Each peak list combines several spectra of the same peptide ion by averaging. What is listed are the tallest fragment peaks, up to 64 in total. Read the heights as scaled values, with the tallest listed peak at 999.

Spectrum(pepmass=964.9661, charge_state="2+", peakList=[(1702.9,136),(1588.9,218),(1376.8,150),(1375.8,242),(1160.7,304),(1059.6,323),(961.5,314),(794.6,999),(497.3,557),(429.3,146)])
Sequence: IIDPDTNTVNWYHANR
Posterior probability: 0.90
Close rivals: nothing close
Modified residues: none; Calculated monoisotopic mass: 1927.9177 Da; Bond coverage: 6 of 15; Order not fixed by the main ion series: P4-D5, T6-N7, V9-Y12, H13-R16
Marked peaks:
* 497.3 = y(4)
* 794.6 = y(13)(2+)
* 1059.6 = y(8)
* 1160.7 = y(9)
* 1375.8 = y(11)
* 1376.8 = y(11) iso1
* 1702.9 = y(14)

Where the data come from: The sample comes from Zea mays. Method used for fragmentation: HCD. Low-resolution MS/MS; allow 0.5 m/z on fragment masses.